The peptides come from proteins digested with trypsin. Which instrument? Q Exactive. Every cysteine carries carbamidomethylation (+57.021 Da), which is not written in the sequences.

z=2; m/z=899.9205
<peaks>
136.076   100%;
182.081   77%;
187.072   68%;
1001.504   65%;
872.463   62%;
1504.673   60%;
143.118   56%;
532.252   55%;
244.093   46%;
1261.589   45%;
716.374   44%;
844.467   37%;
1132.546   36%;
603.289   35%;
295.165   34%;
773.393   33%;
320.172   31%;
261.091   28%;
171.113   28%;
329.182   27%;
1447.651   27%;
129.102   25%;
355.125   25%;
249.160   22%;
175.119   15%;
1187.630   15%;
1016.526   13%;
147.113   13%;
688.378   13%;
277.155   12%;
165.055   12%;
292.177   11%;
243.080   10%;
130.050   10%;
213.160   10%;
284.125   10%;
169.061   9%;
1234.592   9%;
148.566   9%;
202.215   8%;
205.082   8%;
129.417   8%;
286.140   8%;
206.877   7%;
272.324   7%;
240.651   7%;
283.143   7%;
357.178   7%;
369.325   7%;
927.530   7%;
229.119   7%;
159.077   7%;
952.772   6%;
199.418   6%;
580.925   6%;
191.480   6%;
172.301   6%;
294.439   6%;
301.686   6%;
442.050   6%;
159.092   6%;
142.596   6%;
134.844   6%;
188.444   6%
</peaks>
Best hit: RYPDAIGVEMEGEGLY - confident, 99%
Modifications: none; Formula: C79H119N19O27S; Calculated mass: 1797.8244 Da; Cleavages seen: 12 of 15; Observed mass: 1797.826 Da; Order not shown by the fragments: R1-Y2, P3-D4, G12-E13
Peak labels:
136.08 Imm-Y
143.12 int IG-CO
159.08 int DA-CO
171.11 int IG
182.08 y1
187.07 int DA
229.12 int VE
243.08 int EM-H2O
244.09 int GEG
261.09 int EM
277.16 y2-H2O
284.13 int PDA
286.14 int GVE
292.18 a2
295.17 y2
320.17 b2
357.18 int DAIG
532.25 b4
603.29 b5
688.38 a6
716.37 b6
773.39 b7
844.47 a8
872.46 b8
1001.50 b9
1132.55 b10
1261.59 b11
1447.65 b13
1504.67 b14